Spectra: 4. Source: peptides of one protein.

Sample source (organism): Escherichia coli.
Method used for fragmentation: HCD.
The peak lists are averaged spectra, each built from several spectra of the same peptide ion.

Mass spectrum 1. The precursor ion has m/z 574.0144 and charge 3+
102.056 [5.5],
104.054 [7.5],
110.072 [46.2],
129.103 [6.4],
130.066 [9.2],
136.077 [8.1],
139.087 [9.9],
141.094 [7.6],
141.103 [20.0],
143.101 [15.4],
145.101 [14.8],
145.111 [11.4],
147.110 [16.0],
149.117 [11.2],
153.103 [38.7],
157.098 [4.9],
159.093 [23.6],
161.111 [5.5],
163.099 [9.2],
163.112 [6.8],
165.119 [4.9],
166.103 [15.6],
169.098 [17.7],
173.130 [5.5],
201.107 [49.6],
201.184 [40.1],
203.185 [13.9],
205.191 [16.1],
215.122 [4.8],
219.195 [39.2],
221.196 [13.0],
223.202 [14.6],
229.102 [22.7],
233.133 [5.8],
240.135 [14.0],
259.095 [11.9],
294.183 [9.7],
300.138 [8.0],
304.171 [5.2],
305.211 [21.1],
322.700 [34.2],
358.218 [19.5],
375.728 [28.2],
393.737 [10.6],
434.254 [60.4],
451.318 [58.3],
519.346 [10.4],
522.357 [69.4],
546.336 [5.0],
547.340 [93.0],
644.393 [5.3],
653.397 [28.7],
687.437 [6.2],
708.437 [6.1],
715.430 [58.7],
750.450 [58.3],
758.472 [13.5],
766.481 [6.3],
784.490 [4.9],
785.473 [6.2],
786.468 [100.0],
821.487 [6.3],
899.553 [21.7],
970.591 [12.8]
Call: (itraq8)-ELPAALAPMAK(itraq8) - very high, 99%
Annotated peaks:
ion	m/z
b5	786.468
b2	547.340
y2	522.357
b1	434.254
b4	715.430
y4	750.450
y1	451.318
int(PM-CO)	201.107
y3	653.397
y4²⁺	375.728
int(PM)	229.102
b6	899.553
cleaved tag	305.211
int(PA-CO)	141.103
int(PA)	169.098
int(PAA)	240.135
a5	758.472
b7	970.591
a2	519.346
int(APM)	300.138
immonium M	104.054
y5	821.487
a4	687.437
immonium E	102.056
b3	644.393

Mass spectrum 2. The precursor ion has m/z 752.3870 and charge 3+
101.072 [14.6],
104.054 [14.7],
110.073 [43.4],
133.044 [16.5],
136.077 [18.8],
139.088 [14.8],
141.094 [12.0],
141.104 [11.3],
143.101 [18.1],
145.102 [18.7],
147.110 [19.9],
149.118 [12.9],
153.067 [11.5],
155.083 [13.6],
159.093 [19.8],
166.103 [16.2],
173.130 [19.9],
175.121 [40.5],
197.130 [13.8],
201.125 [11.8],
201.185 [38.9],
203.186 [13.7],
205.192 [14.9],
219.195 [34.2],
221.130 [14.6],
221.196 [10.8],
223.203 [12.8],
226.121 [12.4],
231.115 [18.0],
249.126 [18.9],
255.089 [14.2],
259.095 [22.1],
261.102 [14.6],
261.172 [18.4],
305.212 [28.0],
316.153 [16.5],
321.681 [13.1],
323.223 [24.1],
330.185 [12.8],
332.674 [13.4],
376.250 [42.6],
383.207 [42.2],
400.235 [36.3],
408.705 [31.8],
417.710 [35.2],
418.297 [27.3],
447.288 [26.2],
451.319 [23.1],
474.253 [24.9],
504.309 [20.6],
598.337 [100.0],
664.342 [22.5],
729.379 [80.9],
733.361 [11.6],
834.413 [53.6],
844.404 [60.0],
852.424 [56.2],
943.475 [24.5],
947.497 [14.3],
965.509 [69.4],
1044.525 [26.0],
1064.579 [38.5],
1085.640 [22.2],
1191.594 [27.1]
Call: (itraq8)-AAGC(cam)STLVFTVDMPTPGAR - very high, 99%
Annotated peaks:
ion	m/z
y6	598.337
y7	729.379
b7	965.509
y8	844.404
b6	852.424
b6-H2O	834.413
b1	376.250
y4-NH3	383.207
y1	175.121
b8	1064.579
y4	400.235
cleaved tag	305.212
y11	1191.594
b2	447.288
y10	1044.525
y9	943.475
b4	664.342
b3	504.309
int(TV-CO)	173.130
int(FT)	249.126
int(FT-H2O)	231.115
int(TVD)	316.153
immonium C(cam)	133.044
immonium M	104.054
int(FT-CO)	221.130
b7-H2O	947.497
int(PG)	155.083
int(PGA)	226.121
int(TV)	201.125
b5-H2O	733.361

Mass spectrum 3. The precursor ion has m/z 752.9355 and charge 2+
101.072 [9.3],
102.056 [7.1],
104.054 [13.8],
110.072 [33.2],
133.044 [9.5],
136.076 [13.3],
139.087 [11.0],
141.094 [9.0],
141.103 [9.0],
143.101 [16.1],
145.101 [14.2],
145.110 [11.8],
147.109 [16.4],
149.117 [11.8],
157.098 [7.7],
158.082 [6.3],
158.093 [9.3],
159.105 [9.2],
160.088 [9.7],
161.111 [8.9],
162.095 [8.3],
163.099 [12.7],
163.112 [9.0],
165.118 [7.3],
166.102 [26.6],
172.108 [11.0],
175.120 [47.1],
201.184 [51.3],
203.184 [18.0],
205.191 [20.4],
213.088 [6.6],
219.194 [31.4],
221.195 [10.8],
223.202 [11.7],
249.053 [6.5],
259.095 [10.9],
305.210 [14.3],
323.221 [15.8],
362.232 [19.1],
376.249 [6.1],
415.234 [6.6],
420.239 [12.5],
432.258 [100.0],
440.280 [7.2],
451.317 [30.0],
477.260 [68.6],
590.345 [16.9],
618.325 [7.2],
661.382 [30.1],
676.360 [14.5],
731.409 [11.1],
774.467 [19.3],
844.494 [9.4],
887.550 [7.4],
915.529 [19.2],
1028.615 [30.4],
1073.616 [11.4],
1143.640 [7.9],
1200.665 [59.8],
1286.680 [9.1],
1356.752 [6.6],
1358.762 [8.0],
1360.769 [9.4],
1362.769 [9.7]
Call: (itraq8)-GDIAILADSGIR - very high, 99%
Annotated peaks:
ion	m/z
y4	432.258
b2	477.260
y1	175.120
y10	1028.615
b4	661.382
b5	774.467
y9	915.529
b1	362.232
b3	590.345
cleaved tag	305.210
b8	1073.616
y7	731.409
y8	844.494
y1-NH3	158.093
y11	1143.640
b6	887.550
y6	618.325
y4-NH3	415.234

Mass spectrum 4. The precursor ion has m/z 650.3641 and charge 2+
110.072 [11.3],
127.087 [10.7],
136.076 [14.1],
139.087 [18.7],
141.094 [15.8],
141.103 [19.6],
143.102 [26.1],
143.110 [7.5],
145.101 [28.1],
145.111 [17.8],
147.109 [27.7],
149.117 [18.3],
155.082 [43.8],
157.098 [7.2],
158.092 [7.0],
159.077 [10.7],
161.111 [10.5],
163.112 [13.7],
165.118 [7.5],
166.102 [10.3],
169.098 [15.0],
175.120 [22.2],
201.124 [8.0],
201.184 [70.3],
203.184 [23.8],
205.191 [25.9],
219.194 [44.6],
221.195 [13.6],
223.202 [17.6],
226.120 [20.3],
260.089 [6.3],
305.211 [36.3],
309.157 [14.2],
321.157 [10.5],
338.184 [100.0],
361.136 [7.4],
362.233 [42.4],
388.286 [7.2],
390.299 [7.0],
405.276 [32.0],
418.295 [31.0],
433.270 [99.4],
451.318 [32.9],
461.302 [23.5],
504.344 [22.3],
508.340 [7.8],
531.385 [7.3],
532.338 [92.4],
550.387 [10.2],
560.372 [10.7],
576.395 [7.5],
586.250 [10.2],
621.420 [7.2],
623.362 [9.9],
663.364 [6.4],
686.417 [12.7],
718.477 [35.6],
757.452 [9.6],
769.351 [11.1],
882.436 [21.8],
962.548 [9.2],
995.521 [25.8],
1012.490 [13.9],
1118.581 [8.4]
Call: (itraq8)-IISAASDYR - very high, 99%
Annotated peaks:
ion	m/z
y2	338.184
cleaved tag	305.211
b1	418.295
y1	175.120
y8	882.436
immonium Y	136.076
y7	769.351
y2-NH3	321.157
b7	962.548
b2	531.385
a1	390.299
y1-NH3	158.092

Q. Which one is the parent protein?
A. L-lactate dehydrogenase (lldD, P33232).

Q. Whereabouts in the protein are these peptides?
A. IISAASDYR (2-10), AAGCSTLVFTVDMPTPGAR (146-164), GDIAILADSGIR (299-310), ELPAALAPMAK (382-392).

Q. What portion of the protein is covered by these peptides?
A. Covered residues: 51/396 (13%).